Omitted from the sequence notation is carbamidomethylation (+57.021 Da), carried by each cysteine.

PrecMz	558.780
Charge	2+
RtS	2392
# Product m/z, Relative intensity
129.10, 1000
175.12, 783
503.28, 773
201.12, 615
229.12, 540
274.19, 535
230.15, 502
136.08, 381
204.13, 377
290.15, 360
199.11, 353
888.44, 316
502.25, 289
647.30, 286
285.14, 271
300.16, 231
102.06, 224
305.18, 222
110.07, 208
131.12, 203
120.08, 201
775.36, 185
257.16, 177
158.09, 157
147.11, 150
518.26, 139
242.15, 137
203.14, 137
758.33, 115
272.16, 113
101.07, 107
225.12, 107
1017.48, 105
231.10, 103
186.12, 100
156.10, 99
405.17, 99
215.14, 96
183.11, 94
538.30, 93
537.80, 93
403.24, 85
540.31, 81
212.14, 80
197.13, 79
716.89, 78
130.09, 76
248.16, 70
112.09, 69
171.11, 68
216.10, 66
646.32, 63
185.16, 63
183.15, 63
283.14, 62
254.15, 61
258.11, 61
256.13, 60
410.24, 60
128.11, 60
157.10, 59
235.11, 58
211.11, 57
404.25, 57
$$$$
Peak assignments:
- 101.07: immonium Q
- 102.06: immonium E
- 112.09: immonium R-NH3
- 158.09: y1-NH3
- 175.12: y1
- 201.12: a2
- 211.11: b2-H2O
- 229.12: b2
- 290.15: y2
- 405.17: y3
- 518.26: y4
- 646.32: y5
- 758.33: y6-NH3
- 775.36: y6
- 888.44: y7
Top candidate: DLLEQLDDR - 0.99
Modifications: none | Calculated mass: 1115.5459 Da | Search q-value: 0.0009 | Organism: Equus caballus | Measured neutral mass: 1115.545 Da | Stretches of unproven order: D1-L2

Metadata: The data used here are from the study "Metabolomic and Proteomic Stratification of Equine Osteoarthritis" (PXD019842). The sample was sourced from Equus caballus. Sample conditions: material: synovial fluid; extract: ProteoMiner depleted. Digest: trypsin. Measurements were performed with Q Exactive as the instrument.